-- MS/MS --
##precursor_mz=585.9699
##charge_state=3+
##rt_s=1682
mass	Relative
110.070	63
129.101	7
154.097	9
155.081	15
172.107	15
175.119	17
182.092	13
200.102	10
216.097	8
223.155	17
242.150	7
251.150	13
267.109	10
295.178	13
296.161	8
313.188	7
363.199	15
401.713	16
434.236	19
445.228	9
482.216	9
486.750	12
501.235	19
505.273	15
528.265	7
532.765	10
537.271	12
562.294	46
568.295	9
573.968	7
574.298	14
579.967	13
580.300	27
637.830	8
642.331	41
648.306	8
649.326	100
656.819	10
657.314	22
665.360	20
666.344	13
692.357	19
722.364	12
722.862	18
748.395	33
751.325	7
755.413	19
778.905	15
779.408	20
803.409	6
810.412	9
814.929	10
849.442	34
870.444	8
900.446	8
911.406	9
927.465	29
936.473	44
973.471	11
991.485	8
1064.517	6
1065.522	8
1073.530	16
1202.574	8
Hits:
1. QALLQEHSTVSGAATSR, probability 0.99
Molecular formula: C72H122N24O27; Calculated monoisotopic mass: 1754.8911 Da; Error: -1.9 ppm; Share of listed intensity explained: 68%; Backbone bonds with an ion: 13 of 16; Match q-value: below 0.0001; Protein: non-specific serine/threonine protein kinase (TGME49_253440, S8FAN7); Taxon: Toxoplasma gondii; Observed mass: 1754.888 Da; Order taken from the database: Q1-A2, L4-Q5, T15-S16
Annotation: y1 (175.12), y3 (363.20), y4 (434.24), y5 (505.27), y6 (562.29), y7 (649.33), y8 (748.40), y9 (849.44), y10 (936.47), y11 (1073.53), y11^2 (537.27), y12 (1202.57), y14^2 (722.36), y15^2 (778.91), b2 (200.10), b3 (313.19), y11-18^2 (528.27), y13-18^2 (656.82), y13-17^2 (657.31), b2-18 (182.09), b3-18 (295.18), b3-17 (296.16), b6-18 (665.36), b6-17 (666.34), b7-17 (803.41), b7-18^2 (401.71), b8-18^2 (445.23), b9-17 (991.49), a2 (172.11), prec-18^3 (579.97), prec-17^3 (580.30), internal-SGA (216.10), internal-LQ (242.15), internal-EH (267.11), H immonium (110.07), y14^2 iso1 (722.86), y15^2 iso1 (779.41)
Another precursor seems to contribute: HLC[Carbamidomethyl]APLHGDIPQNQR (3+), giving b2 (251.15), b4 (482.22), y5 (642.33), b6 (692.36), y6 (755.41), y7 (870.44), y8 (927.47), y9 (1064.52)

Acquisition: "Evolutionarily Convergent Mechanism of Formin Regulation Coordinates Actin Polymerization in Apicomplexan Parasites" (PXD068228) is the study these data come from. The sample is from Toxoplasma gondii ME49. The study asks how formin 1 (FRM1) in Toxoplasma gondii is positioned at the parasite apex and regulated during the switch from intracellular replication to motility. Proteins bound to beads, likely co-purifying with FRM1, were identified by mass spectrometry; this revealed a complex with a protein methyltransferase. Experimental condition: strain: ME49; extract: in-gel tryptic digest. Cleavage enzyme: trypsin. Data acquired on Orbitrap Eclipse.